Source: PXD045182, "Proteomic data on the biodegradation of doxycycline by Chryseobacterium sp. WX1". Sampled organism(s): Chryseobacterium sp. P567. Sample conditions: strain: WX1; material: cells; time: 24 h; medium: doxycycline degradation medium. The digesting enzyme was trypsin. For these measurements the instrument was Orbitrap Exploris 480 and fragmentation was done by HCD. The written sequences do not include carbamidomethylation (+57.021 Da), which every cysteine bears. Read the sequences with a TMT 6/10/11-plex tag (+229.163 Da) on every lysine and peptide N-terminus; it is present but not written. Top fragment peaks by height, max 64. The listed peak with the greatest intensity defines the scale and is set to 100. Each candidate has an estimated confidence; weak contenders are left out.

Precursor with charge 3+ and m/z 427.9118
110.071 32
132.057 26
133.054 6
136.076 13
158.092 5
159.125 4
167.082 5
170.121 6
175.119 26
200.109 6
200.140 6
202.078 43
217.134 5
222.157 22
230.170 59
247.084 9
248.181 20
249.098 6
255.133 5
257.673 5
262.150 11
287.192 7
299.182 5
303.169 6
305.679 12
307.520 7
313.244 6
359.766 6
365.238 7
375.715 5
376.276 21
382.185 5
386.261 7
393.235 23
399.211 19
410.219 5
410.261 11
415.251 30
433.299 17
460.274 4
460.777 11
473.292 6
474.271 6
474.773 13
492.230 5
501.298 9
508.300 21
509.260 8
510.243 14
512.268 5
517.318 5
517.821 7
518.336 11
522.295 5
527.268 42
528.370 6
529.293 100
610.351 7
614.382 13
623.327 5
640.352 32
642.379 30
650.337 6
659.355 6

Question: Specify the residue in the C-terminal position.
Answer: Arginine, R.

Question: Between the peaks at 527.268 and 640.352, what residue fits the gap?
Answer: The gap amounts to 113.084; the matching residue is leucine or isoleucine (L/I) at residue mass 113.084.

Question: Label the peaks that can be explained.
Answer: y1 (175.119); y2 (262.150); y3 (399.211); y3^2 (200.109); y4 (527.268); y5 (640.352); b1 (287.192); b2 (415.251); b3 (529.293); b4 (642.379); y1-17 (158.092); y3-17 (382.185); y4-18 (509.260); y4-17 (510.243); y4-18^2 (255.133); y5-17 (623.327); b3-17 (512.268); a3 (501.298); a4 (614.382); immonium H (110.071); cleaved tag (230.170)

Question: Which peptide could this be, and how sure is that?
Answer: GQNLLQHSR (prob. 0.99)

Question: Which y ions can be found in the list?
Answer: y1, y2, y3, y4 and y5.

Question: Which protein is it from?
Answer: Ribonuclease Y (rny, A0AAD0YZQ4, Chryseobacterium indologenes), residues 335 to 343; it is shared, with other genes numbering 1.

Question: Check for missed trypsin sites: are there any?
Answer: The peptide contains none.

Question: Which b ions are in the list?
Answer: b1, b2, b3 and b4.